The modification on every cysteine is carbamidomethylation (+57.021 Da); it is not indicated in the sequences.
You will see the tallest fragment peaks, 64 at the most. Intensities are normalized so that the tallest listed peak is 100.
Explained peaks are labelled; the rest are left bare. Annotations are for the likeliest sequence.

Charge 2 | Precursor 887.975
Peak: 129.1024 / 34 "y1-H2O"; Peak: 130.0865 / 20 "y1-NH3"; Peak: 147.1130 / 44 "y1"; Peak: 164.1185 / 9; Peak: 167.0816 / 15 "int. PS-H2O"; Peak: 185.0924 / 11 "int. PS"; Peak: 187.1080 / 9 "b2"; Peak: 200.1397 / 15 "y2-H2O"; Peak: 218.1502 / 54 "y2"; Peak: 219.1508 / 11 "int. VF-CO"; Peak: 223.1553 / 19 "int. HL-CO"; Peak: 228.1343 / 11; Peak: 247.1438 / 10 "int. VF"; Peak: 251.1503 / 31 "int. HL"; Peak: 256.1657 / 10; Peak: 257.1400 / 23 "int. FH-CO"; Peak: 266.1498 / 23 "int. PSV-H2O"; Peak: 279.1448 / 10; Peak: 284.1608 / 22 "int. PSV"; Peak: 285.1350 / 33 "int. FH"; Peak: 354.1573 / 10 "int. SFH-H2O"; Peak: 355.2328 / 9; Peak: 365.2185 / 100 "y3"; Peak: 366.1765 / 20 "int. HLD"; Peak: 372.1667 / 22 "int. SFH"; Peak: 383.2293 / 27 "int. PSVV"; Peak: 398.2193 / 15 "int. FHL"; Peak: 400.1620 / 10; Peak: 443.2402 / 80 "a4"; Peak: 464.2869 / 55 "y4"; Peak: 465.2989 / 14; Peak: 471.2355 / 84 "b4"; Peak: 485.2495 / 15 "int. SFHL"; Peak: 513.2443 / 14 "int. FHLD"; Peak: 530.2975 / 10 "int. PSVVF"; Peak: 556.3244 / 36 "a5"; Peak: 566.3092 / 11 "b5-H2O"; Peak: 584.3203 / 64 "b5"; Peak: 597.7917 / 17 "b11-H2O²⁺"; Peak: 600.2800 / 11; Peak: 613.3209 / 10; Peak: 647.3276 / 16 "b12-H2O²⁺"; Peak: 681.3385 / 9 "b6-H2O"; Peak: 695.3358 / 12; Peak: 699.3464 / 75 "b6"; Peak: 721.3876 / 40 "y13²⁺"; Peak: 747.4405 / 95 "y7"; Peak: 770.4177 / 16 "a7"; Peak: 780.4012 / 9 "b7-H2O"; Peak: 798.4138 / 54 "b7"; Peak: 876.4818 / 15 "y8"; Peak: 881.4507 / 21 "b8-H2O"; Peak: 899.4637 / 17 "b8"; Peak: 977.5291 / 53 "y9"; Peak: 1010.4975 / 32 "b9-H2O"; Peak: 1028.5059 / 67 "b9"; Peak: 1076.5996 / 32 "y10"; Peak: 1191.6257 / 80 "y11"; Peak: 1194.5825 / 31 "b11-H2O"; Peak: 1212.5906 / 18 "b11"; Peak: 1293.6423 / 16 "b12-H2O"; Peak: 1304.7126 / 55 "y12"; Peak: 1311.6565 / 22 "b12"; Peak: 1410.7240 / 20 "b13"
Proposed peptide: VSFHLDVTEPSVVFAK
Certainty: 99%
Mods: none; Formula: C83H127N19O24; Monoisotopic mass: 1773.9301 Da; Cleavages seen: 13 of 15; Neutral mass: 1773.935 Da; Residues whose order the peaks leave open: V1-S2, P10-S11

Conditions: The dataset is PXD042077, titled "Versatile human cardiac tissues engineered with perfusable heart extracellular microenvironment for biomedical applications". Sample origin: Sus scrofa domesticus. enzyme=trypsin. Which instrument and fragmentation? Q Exactive HF and HCD.